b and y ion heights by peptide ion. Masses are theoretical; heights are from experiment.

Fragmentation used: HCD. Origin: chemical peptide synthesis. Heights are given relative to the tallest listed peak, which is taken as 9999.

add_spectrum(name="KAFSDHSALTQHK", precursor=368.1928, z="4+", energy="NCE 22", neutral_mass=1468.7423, msms=[(142.589, 529, "y_2^2"), (147.113, 1371, "y_1"), (200.139, 465, "b_2"), (257.143, 1444, "y_4^2"), (284.172, 2546, "y_2"), (307.835, 3503, "y_8^3"), (313.685, 788, "y_5^2"), (343.666, 2131, "b_6^2"), (349.203, 1020, "y_6^2"), (387.182, 1864, "b_7^2"), (392.719, 4770, "y_7^2"), (412.230, 1394, "y_3"), (422.701, 3654, "b_8^2"), (424.211, 4443, "y_11^3"), (441.886, 1432, "b_12^3"), (447.890, 6210, "y_12^3"), (461.249, 1704, "y_8^2"), (479.243, 2827, "b_9^2"), (513.278, 3689, "y_4"), (518.762, 457, "y_9^2"), (529.767, 640, "b_10^2"), (549.267, 1940, "b_5"), (562.278, 9999, "y_10^2"), (593.796, 617, "b_11^2"), (626.362, 667, "y_5"), (635.812, 3076, "y_11^2"), (784.431, 505, "y_7")])

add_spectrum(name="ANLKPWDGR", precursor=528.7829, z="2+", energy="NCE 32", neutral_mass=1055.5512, msms=[(175.119, 211, "y_1"), (186.087, 4084, "b_2"), (232.140, 3244, "y_2"), (267.127, 12, "y_4^2"), (299.171, 901, "b_3"), (315.653, 375, "y_5^2"), (347.167, 216, "y_3"), (379.701, 788, "y_6^2"), (427.266, 74, "b_4"), (436.243, 187, "y_7^2"), (493.264, 352, "y_8^2"), (524.319, 57, "b_5"), (533.247, 279, "y_4"), (630.299, 9999, "y_5"), (710.398, 18, "b_6"), (758.394, 1144, "y_6"), (825.425, 313, "b_7"), (871.478, 481, "y_7"), (985.521, 15, "y_8")])

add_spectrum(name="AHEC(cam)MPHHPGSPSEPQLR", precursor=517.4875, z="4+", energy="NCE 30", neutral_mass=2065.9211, msms=[(175.119, 589, "y_1"), (209.103, 1893, "b_2"), (257.161, 4431, "y_4^2"), (288.203, 715, "y_2"), (338.146, 752, "b_3"), (385.492, 332, "b_10^3"), (413.725, 617, "y_7^2"), (414.503, 407, "b_11^3"), (416.262, 1219, "y_3"), (432.168, 78, "b_7^2"), (446.854, 74, "b_12^3"), (475.864, 273, "b_13^3"), (498.177, 428, "b_4"), (500.697, 1505, "b_8^2"), (513.314, 9999, "y_4"), (577.735, 392, "b_10^2"), (620.282, 57, "y_16^3"), (621.251, 2323, "b_11^2"), (629.217, 644, "b_5"), (642.357, 977, "y_5"), (669.777, 83, "b_12^2"), (713.293, 923, "b_13^2"), (729.389, 890, "y_6"), (777.814, 660, "b_14^2"), (826.442, 317, "y_7"), (863.329, 861, "b_7"), (1000.388, 989, "b_8")])

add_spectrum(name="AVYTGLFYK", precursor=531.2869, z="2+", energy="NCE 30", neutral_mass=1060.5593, msms=[(147.113, 3225, "y_1"), (171.113, 4567, "b_2"), (310.176, 1484, "y_2"), (435.224, 659, "b_4"), (446.234, 546, "y_7^2"), (457.245, 1535, "y_3"), (627.350, 3361, "y_5"), (728.398, 4880, "y_6"), (891.461, 9999, "y_7")])

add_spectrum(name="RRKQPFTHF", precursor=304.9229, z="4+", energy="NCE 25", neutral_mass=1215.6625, msms=[(157.108, 1126, "b_2^2"), (166.086, 6830, "y_1"), (221.156, 6703, "b_3^2"), (222.810, 2367, "b_5^3"), (285.185, 7641, "b_4^2"), (303.145, 5893, "y_2"), (324.661, 2583, "y_5^2"), (333.712, 1549, "b_5^2"), (404.193, 9999, "y_3"), (407.246, 2477, "b_6^2"), (457.770, 3759, "b_7^2"), (551.261, 2632, "y_4"), (648.314, 1315, "y_5")])